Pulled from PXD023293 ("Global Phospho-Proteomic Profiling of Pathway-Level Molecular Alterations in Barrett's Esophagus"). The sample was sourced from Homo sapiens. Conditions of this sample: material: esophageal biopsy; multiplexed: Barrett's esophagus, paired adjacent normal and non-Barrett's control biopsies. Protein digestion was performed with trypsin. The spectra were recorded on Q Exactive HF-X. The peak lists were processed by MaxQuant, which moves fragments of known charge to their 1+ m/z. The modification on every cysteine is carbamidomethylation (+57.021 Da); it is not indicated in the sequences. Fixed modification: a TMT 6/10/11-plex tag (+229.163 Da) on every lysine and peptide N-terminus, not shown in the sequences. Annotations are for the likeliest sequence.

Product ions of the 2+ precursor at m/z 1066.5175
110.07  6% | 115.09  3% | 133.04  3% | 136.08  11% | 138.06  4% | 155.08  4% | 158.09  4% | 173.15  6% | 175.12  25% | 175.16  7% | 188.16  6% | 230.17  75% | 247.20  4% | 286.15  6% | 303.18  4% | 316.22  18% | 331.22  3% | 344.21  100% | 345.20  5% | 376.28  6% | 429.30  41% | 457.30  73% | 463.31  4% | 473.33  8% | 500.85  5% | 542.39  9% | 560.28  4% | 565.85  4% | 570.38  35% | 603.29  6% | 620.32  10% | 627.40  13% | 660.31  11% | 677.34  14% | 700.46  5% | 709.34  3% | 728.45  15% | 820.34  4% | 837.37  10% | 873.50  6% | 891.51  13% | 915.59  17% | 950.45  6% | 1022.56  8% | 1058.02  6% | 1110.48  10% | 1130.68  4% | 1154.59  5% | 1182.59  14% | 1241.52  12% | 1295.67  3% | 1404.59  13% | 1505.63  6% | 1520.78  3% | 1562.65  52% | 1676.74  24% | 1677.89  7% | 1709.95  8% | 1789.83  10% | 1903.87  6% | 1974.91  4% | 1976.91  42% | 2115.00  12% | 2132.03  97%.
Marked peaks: immonium C(cam) = 133.04; immonium Y = 136.08; int. GP = 155.08; y1-NH3 = 158.09; y1 = 175.12; intact tag = 230.17; y2-NH3 = 286.15; y2 = 303.18; a1 = 316.22; b1 = 344.21; a2 = 429.30; b2 = 457.30; a3 = 542.39; b3 = 570.38; y5-NH3 = 603.29; y5 = 620.32; b4 = 627.40; y6-NH3 = 660.31; y6 = 677.34; a5 = 700.46; b5 = 728.45; y7-NH3 = 820.34; y7 = 837.37; b6-H2O = 873.50; b6 = 891.51; y8 = 950.45; b7 = 1022.56; prec-NH3++ = 1058.02; y9 = 1110.48; a8 = 1154.59; b8 = 1182.59; y10 = 1241.52; b9 = 1295.67; y11 = 1404.59; y12 = 1505.63; y13 = 1562.65; prec = 2132.03
Putative IDs:
- NLIGTYMCICGPGYQR [0.99]
Calculated mass: 2131.0216 Da; Precursor mass error: -0.5 ppm; Source protein: Fibrillin-1 (FBN1, P35555); Position in protein: 2267-2282; Protein's organism: Homo sapiens; Observed mass: 2131.020 Da; Order not fixed by the main ion series: P12-Y14